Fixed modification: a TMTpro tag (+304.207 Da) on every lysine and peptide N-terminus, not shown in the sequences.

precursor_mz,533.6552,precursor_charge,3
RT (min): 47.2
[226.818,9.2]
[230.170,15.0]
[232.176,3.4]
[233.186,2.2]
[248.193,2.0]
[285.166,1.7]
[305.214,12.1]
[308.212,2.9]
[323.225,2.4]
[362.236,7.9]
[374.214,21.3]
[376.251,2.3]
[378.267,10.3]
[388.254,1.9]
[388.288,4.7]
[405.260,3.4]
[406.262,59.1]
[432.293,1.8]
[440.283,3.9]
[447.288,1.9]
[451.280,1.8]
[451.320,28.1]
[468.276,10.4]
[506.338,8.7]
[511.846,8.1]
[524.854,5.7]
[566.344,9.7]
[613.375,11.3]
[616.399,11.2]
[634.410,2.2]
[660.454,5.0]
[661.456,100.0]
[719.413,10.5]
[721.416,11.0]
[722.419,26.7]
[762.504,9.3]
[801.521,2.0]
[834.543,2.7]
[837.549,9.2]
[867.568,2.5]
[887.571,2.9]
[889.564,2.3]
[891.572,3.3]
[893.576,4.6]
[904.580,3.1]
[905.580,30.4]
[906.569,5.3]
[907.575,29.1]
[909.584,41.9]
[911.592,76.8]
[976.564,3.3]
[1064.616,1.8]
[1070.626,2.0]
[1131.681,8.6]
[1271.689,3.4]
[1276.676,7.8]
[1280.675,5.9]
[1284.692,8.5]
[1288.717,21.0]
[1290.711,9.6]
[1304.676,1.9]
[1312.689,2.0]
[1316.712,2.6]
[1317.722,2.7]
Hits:
* YPLKDAQR, 70%
* another sequence or form, 30%
Observed mass: 1597.944 Da
Annotated peaks: y3 +AQR = 374.214, y7 = 1131.681, y7++ = 566.344, b1 +Y = 468.276, b5++ = 613.375, y2-H2O = 285.166, a1 = 440.283, tag ion = 305.214

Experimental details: Peptides were generated by digestion with trypsin. Spectrometer: Orbitrap Fusion Lumos.